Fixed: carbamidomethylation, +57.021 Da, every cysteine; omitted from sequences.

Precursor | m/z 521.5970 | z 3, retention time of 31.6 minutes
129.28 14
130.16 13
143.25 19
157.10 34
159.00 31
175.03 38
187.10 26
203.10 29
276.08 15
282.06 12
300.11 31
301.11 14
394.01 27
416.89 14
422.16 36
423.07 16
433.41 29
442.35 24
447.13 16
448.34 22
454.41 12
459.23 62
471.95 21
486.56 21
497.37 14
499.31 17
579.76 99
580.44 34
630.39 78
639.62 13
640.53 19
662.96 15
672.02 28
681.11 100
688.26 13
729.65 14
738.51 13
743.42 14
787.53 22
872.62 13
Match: SDTTDTVGVAGDRIR (very high)
PTMs: none; Calculated mass: 1561.7696 Da; Explained intensity: 49%; Bonds covered: 7 of 14; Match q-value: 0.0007; Observed mass: 1561.769 Da; Residues the ladder does not order: D5-T6, V9-R15
Ions assigned:
394.01: y7++
422.16: y8++
282.06: y8+++
471.95: y9++
579.76: y11++
630.39: y12++
681.11: y13++
454.41: y13+++
738.51: y14++
203.10: b2+
157.10: y1-H2O+
672.02: y13-H2O++
175.03: y1+ or a2+

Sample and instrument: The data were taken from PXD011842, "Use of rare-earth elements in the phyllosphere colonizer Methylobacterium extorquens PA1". In terms of species, the sample is from Methylorubrum extorquens PA1. Sample details: strain: PA1; material: bacterial cells. enzyme=trypsin. Mass spectrometer Orbitrap Fusion, fragmentation HCD. Fragment tolerance: 0.5 m/z.